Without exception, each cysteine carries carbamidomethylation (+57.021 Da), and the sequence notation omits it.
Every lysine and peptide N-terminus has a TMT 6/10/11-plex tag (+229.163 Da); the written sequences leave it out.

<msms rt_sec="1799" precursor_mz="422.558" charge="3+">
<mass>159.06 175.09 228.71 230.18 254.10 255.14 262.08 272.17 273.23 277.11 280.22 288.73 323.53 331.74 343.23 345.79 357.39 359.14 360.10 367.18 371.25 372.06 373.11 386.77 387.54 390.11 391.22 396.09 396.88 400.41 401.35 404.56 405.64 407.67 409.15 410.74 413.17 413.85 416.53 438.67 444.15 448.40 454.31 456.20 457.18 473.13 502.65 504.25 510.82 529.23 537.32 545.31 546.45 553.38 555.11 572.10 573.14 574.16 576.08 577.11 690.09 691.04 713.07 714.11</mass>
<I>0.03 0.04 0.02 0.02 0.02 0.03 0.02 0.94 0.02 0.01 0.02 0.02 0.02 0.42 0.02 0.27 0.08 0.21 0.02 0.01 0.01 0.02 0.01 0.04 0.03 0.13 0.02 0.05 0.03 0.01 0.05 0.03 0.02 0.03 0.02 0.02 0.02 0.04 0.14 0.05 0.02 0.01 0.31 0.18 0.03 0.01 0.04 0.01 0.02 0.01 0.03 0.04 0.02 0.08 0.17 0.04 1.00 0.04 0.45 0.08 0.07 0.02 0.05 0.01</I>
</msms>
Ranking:
* EPPHWQSR | 99%
Modifications: only the fixed ones
Chemical formula: C54[13C]4H85N16[15N]O15
Calculated mass: 1264.6516 Da
Explained intensity: 36%
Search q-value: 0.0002
Taxon: Mus musculus
Precursor neutral mass: 1264.652 Da
Order not shown by the fragments: none
Annotated peaks: 159.06 [immonium W], 175.09 [y1], 262.08 [y2], 345.79 [b4^2+], 359.14 [b1], 360.10 [b1 iso1], 390.11 [y3], 391.22 [y3 iso1], 416.53 [precursor-18^3+], 438.67 [b5^2+], 454.31 [y7^2+], 456.20 [b2], 457.18 [b2 iso1], 502.65 [b6^2+], 553.38 [b3], 576.08 [y4], 577.11 [y4 iso1]

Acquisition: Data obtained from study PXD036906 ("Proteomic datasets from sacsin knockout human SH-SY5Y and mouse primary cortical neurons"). The sample material stems from Mus musculus. Enzyme: trypsin. The method of fragmentation was CID. Low-resolution MS/MS; allow 0.5 m/z on fragment masses.